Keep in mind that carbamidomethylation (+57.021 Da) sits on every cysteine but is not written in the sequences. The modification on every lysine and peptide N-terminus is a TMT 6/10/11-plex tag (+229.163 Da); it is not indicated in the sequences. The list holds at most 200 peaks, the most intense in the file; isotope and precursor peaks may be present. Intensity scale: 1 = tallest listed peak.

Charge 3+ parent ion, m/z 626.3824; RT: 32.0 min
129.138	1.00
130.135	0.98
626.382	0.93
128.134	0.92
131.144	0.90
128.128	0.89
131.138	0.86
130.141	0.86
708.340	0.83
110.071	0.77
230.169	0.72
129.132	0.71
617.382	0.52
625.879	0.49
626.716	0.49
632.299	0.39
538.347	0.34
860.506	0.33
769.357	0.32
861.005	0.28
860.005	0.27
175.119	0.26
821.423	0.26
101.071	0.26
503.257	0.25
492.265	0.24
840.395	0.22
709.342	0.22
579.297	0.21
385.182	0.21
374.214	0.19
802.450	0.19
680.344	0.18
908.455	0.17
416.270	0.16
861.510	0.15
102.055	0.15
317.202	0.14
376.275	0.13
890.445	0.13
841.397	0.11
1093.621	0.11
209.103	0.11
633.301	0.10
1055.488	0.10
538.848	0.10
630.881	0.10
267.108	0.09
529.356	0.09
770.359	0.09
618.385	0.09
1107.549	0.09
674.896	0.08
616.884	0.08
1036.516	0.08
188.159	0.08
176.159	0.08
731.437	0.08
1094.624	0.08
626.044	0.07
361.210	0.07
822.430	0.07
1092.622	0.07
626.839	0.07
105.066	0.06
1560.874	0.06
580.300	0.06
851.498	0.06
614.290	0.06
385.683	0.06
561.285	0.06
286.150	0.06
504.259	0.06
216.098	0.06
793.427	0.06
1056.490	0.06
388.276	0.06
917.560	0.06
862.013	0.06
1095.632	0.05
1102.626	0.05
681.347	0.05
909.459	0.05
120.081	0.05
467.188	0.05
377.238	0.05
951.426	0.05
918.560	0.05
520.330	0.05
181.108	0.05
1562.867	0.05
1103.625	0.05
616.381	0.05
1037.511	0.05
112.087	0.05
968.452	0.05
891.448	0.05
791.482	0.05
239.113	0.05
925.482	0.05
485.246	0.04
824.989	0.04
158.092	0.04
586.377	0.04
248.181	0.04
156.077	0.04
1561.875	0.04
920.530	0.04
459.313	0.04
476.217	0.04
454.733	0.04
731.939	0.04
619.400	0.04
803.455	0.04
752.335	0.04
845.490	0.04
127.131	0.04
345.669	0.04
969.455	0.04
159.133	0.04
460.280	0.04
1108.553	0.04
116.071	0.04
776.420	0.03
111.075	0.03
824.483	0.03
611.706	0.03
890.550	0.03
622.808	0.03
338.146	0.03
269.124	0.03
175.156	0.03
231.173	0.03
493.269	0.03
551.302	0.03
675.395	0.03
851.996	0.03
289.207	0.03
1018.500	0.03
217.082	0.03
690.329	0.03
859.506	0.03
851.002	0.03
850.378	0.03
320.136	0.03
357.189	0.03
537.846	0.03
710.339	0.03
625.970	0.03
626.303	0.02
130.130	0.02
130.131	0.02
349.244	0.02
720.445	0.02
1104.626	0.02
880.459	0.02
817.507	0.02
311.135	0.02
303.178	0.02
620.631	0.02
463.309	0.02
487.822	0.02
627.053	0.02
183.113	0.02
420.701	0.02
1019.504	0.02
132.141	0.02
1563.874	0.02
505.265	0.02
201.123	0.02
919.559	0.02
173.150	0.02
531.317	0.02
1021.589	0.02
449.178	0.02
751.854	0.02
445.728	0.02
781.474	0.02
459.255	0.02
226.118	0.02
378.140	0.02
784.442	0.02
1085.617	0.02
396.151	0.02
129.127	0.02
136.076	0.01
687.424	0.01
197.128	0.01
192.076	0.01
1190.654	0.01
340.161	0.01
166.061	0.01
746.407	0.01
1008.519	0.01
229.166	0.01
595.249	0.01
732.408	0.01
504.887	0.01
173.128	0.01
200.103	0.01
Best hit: SVLGTDTKPGSK
Confidence in the match: 99%
Chemical formula: C74[13C]12H148N17[15N]3O25
Monoisotopic mass: 1876.1238 Da
Precursor error: +0.8 ppm
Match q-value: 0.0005
Species: Homo sapiens
Neutral mass: 1876.125 Da
Fragment assignments: 129.138 (reporter), 130.135 (reporter), 626.382 (p(3+)), 128.134 (reporter), 131.144 (reporter), 128.128 (reporter), 131.138 (reporter), 130.141 (reporter), 230.169 (tag ion), 129.132 (reporter), 617.382 (y4), 626.716 (p(3+) 13C), 538.347 (y6(2+)), 802.450 (b6), 416.270 (b2), 317.202 (b1), 376.275 (y1), 538.848 (y6(2+) 13C), 630.881 (b8(2+)), 529.356 (b3), 618.385 (y4 13C), 674.896 (y9(2+)), 731.437 (y10(2+)), 388.276 (a2), 520.330 (y3), 586.377 (b4), 731.939 (y10(2+) 13C), 803.455 (b6 13C), 127.131 (reporter), 231.173 (tag ion 13C), 675.395 (y9(2+) 13C), 289.207 (a1), 130.130 (reporter), 130.131 (reporter), 463.309 (y2), 487.822 (y5(2+)), 627.053 (p(3+) 13C2), 132.141 (reporter 13C), 784.442 (b6-H2O), 129.127 (reporter), 687.424 (b5)
Probably co-isolated: FDSELSQAHEEAQR (3+), giving 175.119 (y1), 303.178 (y2), 374.214 (y3), 492.265 (b2), 503.257 (y4), 579.297 (b3), 632.299 (y5), 708.340 (b4), 769.357 (y6), 821.423 (b5), 840.395 (y7), 908.455 (b6), 968.452 (y8), 1036.516 (b7), 1055.488 (y9), 1107.549 (b8)

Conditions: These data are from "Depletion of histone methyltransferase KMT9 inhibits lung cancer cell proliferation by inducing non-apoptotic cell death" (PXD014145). This sample is of Homo sapiens origin. Recorded for this sample: strain: A549; material: cells; time: 3 days after transfection; medium: DMEM with 10% fetal calf serum; mixed conditions: siControl and siKMT9alpha knock-down, 4 replicates each. Protease for the digest: trypsin. Instrument: Q Exactive, HCD.